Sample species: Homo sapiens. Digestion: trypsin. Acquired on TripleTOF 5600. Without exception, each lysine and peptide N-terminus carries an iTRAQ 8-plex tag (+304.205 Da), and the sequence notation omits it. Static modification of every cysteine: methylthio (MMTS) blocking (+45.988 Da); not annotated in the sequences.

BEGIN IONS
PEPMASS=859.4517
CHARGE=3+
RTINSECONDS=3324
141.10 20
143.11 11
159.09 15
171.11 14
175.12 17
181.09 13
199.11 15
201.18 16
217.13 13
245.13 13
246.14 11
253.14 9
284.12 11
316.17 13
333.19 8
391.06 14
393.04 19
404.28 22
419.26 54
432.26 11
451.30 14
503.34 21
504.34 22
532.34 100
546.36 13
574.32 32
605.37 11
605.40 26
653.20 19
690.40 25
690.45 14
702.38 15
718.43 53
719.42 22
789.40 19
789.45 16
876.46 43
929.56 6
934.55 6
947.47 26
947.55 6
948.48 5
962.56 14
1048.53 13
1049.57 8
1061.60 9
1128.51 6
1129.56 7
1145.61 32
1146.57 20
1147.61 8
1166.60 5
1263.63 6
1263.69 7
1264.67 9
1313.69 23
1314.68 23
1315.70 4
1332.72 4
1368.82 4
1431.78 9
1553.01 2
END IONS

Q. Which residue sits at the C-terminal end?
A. Arginine, symbol R.

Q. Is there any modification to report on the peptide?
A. None to report.

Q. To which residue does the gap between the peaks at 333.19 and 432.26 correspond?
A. The gap comes to 99.07. The residue that fits is valine (V), residue mass 99.07.

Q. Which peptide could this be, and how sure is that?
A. NLWPFVSDPAPTASSQAAVSAR
Assignment confidence: 99%
Lower-ranked matches: none close

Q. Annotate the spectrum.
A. 159.09 = immonium W, 245.13 = int(PF), 333.19 = y3+, 419.26 = b1+, 432.26 = y4+, 504.34 = a2+, 532.34 = b2+, 574.32 = y6+, 702.38 = y7+, 718.43 = b3+, 876.46 = y9+, 1048.53 = y11+, 1061.60 = b6+, 1145.61 = y12+, 1313.69 = y14+, 1431.78 = b10+

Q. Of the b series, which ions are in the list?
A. b1, b2, b3, b6 and b10.

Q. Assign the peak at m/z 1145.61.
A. The peak at m/z 1145.61 is y12+: the last 12 residues (PTASSQAAVSAR), charge 1+.

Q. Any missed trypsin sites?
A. No missed cleavages.

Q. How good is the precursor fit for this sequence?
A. The m/z should be 859.4519 in theory, so the error is -0.2 ppm.